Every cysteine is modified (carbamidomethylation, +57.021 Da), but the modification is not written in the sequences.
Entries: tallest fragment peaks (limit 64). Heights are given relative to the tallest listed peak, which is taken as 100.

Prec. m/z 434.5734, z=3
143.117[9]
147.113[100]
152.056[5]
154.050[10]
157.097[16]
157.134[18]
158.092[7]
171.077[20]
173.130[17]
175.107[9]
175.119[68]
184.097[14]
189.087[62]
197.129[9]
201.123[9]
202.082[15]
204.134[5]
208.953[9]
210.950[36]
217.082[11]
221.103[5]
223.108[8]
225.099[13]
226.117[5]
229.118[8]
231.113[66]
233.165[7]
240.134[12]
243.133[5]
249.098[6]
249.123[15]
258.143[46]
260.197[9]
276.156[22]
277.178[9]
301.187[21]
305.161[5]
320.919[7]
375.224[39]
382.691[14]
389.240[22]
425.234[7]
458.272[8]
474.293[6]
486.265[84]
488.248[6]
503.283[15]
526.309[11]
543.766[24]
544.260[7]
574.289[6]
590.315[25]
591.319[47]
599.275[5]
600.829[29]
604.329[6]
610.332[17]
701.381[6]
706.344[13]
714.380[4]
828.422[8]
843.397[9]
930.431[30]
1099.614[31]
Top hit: TTERLPSQLEK
Match confidence: 0.99
Modifications: none | Mass error: -0.2 ppm | Cleavages seen: 8 of 10 | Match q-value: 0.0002 | Organism: Caenorhabditis elegans | Observed mass: 1300.698 Da | Residues whose order the peaks leave open: E3-R4, S7-Q8
Assignments: 147.11 y1, 258.14 y2-H2O, 1099.61 y9, 600.83 y10++, 276.16 y2, 389.24 y3, 175.11 a2, 701.38 y6, 488.25 b4, 604.33 y5

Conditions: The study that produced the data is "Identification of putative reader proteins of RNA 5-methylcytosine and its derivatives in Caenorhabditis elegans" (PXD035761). The sample derives from Caenorhabditis elegans. Conditions of this sample: material: whole worm lysate, RNA bait pulldown; time: gravid adult; medium: NGM plates with E. coli HB101. For digestion, trypsin was used. Data were collected on Q Exactive. Where isotope peaks gave a fragment's charge, it was converted to its singly charged m/z.